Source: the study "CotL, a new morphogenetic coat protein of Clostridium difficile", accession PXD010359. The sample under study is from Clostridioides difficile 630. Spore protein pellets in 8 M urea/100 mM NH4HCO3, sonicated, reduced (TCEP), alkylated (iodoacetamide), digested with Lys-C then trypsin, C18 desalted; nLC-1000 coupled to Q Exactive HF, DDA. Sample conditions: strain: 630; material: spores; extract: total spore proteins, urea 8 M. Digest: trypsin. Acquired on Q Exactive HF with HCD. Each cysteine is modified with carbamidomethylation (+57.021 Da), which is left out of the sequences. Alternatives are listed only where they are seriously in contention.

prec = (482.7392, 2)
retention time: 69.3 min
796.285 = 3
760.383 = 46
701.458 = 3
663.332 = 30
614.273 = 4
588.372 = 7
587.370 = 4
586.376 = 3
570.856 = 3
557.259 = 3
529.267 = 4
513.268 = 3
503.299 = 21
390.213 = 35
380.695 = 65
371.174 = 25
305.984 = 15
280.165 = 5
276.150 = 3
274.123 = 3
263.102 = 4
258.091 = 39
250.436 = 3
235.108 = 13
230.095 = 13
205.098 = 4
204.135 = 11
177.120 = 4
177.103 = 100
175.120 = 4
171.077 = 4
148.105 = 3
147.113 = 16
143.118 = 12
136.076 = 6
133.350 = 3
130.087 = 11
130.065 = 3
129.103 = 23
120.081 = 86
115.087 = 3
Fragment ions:
| m/z | ion |
|---|---|
| 120.081 | Imm-F |
| 129.103 | y1-H2O |
| 130.087 | y1-NH3 |
| 147.113 | y1 |
| 177.103 | a2 |
| 204.135 | y2 |
| 205.098 | b2 |
| 230.095 | int(PC-CO) |
| 258.091 | int(PC) |
| 274.123 | int(CI) |
| 371.174 | int(PCI) |
| 380.695 | y6²⁺ |
| 390.213 | y3 |
| 503.299 | y4 |
| 557.259 | b5-H2O |
| 614.273 | int(PCIWG) |
| 663.332 | y5 |
| 760.383 | y6 |
Candidate sequences:
- GFPCIWGK, 99%
Mods: only the fixed ones
Formula: C46H65N11O10S
Mass error: +0.2 ppm
Bond coverage: 6 of 7
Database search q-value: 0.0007
From protein: Radical SAM superfamily protein (CD630_16840, Q186P0)
Order not shown by the fragments: G1-F2